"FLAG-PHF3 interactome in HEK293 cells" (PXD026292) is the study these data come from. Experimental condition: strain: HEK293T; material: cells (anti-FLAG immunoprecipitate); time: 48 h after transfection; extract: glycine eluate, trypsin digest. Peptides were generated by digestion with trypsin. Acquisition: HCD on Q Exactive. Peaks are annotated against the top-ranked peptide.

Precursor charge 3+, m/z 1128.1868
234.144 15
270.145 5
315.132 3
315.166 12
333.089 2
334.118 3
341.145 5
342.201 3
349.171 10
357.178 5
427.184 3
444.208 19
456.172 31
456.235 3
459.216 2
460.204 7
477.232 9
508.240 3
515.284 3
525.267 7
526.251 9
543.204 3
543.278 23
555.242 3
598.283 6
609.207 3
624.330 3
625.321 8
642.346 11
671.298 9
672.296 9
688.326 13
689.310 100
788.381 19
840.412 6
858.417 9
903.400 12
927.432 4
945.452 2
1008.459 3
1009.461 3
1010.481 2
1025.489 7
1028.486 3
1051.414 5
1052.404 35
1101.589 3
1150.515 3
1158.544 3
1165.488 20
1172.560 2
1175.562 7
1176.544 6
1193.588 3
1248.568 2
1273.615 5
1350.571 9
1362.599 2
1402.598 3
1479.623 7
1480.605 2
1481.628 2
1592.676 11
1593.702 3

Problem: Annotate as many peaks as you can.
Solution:
234.14 y2
349.17 y3
477.23 y4
689.31 y6
788.38 y7
903.40 y8
1052.40 y9
1165.49 y10
1350.57 y12
1479.62 y13
1592.68 y14
315.17 b3
444.21 b4
543.28 b5
642.35 b6
858.42 b8
945.45 b9
1193.59 b11
459.22 y4-H2O
460.20 y4-NH3
671.30 y6-H2O
672.30 y6-NH3
1009.46 y18-H2O++
1362.60 y25-NH3++
427.18 b4-NH3
525.27 b5-H2O
526.25 b5-NH3
624.33 b6-H2O
625.32 b6-NH3
840.41 b8-H2O
927.43 b9-H2O
1028.49 b10-H2O
1175.56 b11-H2O
1176.54 b11-NH3
515.28 a5
315.13 int. ENA
341.15 int. PDQ
342.20 int. LEV
357.18 int. NLE
456.17 int. PDQN(deam)
543.20 int. PDQN(deam)S

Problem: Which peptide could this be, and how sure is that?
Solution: {"SNLEVVDTSTFGPESNILENAIC(mmts)DVPDQN(deam)SK": 0.99}

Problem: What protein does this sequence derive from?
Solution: PHD finger protein 3 (PHF3, Q92576), residues 419 to 449.

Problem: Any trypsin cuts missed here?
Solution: No site was missed.

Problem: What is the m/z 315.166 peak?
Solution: m/z 315.166 corresponds to b3, i.e. the first 3 residues (SNL), charge 1+.

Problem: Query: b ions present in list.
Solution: b3, b4, b5, b6, b8, b9 and b11.